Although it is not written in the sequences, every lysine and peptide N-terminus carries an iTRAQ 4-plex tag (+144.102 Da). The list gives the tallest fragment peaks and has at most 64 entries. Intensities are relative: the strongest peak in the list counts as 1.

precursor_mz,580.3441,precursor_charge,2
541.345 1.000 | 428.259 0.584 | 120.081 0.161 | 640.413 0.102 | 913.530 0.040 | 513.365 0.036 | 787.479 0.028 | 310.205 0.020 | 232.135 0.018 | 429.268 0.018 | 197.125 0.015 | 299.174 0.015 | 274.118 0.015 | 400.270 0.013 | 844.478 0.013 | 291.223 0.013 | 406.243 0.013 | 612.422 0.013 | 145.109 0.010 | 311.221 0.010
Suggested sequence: SPVIVFGSIP (prob. 0.99)
Calculated mass: 1158.6770 Da
Mass error: -2.9 ppm
Intensity explained: 95%
Cleavages seen: 5 of 9
Order taken from the database: P2-V3, G7-P10
Fragment annotation: b4 541.345 | b3 428.259 | imm(F) 120.081 | b5 640.413 | b8-H2O 913.530 | b6 787.479 | int PVI 310.205 | b1 232.135 | b3 isotope 429.268 | int PV 197.125 | a3 400.270 | a5 612.422 | whole tag 145.109

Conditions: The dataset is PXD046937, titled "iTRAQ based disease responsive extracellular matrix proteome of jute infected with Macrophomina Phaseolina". Species sampled: Corchorus olitorius. The sample: run type: fraction series; material: seedling extracellular matrix; extract: CaCl2-extracted cell wall proteins; itraq mix: uninfected control (114), Macrophomina phaseolina infected 24 h (115), 48 h (116), 96 h (117); fraction: SCX fraction 7. Cleaved with trypsin. Acquired on TripleTOF 6600.